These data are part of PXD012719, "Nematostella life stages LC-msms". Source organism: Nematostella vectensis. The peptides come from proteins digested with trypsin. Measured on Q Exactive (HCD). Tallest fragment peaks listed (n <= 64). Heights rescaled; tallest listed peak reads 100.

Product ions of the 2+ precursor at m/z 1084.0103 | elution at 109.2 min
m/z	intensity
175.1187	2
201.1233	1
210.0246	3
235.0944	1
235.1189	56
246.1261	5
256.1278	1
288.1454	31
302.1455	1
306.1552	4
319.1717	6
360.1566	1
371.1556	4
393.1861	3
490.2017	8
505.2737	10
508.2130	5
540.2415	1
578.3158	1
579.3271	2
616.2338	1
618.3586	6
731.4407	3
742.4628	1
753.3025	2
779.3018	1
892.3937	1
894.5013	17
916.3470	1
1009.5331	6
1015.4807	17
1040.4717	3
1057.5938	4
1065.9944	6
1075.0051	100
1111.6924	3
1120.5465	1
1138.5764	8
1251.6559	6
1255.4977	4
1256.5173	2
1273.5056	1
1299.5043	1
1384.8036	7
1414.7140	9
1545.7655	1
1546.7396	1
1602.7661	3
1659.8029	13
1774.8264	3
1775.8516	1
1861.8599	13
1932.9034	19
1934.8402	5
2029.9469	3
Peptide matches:
  HPASDGGMYIEDYIISVGSR - 99%
Theoretical neutral mass: 2166.0052 Da
Precursor mass error: +0.4 ppm
Matched intensity: 88%
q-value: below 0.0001
Protein's organism: Nematostella vectensis
Precursor neutral mass: 2166.006 Da
Order not fixed by the main ion series: S16-V17, G18-S19
Peak labels: 175.1187 is y(1); 319.1717 is y(3); 505.2737 is y(5); 618.3586 is y(6); 731.4407 is y(7); 894.5013 is y(8); 1009.5331 is y(9); 1138.5764 is y(10); 1251.6559 is y(11); 1414.7140 is y(12); 1545.7655 is y(13); 1602.7661 is y(14); 1659.8029 is y(15); 1774.8264 is y(16); 1861.8599 is y(17); 1932.9034 is y(18); 2029.9469 is y(19); 1015.4807 is y(19)++; 235.1189 is b(2); 306.1552 is b(3); 393.1861 is b(4); 508.2130 is b(5); 753.3025 is b(8); 916.3470 is b(9); 1273.5056 is b(12); 302.1455 is y(3)-NH3; 1120.5465 is y(10)-H2O; 288.1454 is b(3)-H2O; 490.2017 is b(5)-H2O; 1255.4977 is b(12)-H2O; 1075.0051 is parent-H2O++; 201.1233 is internal-IS; 256.1278 is internal-PAS; 371.1556 is internal-PASD